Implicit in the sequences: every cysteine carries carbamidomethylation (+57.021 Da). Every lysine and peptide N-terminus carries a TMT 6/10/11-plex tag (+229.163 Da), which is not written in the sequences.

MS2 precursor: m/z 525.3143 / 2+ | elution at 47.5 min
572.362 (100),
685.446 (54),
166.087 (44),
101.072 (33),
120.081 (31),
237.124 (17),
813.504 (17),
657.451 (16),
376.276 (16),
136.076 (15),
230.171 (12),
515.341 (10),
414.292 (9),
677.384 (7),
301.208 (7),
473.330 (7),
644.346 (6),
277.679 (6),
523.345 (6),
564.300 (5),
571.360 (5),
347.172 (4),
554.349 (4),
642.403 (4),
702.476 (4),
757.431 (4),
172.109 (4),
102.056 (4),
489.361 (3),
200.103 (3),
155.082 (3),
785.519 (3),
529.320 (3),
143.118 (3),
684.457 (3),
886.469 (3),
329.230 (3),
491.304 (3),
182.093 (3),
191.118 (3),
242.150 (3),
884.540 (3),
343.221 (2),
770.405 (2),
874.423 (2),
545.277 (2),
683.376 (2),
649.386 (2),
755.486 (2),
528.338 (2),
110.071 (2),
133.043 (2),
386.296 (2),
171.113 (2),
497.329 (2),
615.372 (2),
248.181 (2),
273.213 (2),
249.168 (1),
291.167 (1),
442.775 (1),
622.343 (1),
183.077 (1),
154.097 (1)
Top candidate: AITGIQAF (99%)
Modifications: only the fixed ones | Mass error: +2.0 ppm | Explained intensity: 72% | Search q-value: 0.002 | Taxon: Rattus norvegicus | Cleavage: one end was not made by the enzyme | Stretches of unproven order: none
Annotated peaks:
572.362 (100) "b4",
685.446 (54) "b5",
166.087 (44) "y1",
101.072 (33) "Imm-Q",
120.081 (31) "Imm-F",
237.124 (17) "y2",
813.504 (17) "b6",
657.451 (16) "a5",
376.276 (16) "?",
136.076 (15) "?",
230.171 (12) "intact tag",
515.341 (10) "b3",
414.292 (9) "b2",
677.384 (7) "?",
301.208 (7) "b1",
473.330 (7) "?",
644.346 (6) "?",
277.679 (6) "?",
523.345 (6) "?",
564.300 (5) "?",
571.360 (5) "?",
347.172 (4) "y3-H2O",
554.349 (4) "b4-H2O",
642.403 (4) "?",
702.476 (4) "?",
757.431 (4) "?",
172.109 (4) "int(QA-CO)",
102.056 (4) "?",
489.361 (3) "?",
200.103 (3) "int(QA)",
155.082 (3) "?",
785.519 (3) "?",
529.320 (3) "?",
143.118 (3) "int(GI-CO)",
684.457 (3) "?",
886.469 (3) "?",
329.230 (3) "?",
491.304 (3) "?",
182.093 (3) "?",
191.118 (3) "?",
242.150 (3) "int(IQ)",
884.540 (3) "b7",
343.221 (2) "?",
770.405 (2) "?",
874.423 (2) "?",
545.277 (2) "?",
683.376 (2) "?",
649.386 (2) "?",
755.486 (2) "?",
528.338 (2) "?",
110.071 (2) "?",
133.043 (2) "?",
386.296 (2) "a2",
171.113 (2) "int(GI)",
497.329 (2) "b3-H2O",
615.372 (2) "?",
248.181 (2) "?",
273.213 (2) "a1",
249.168 (1) "?",
291.167 (1) "?",
442.775 (1) "?",
622.343 (1) "?",
183.077 (1) "?",
154.097 (1) "?"

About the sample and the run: The sample material stems from Rattus norvegicus. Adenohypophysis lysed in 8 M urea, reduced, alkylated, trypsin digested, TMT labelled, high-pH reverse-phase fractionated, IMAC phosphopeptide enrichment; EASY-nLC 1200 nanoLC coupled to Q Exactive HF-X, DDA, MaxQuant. Digested with trypsin. The peptide ions were fragmented by HCD.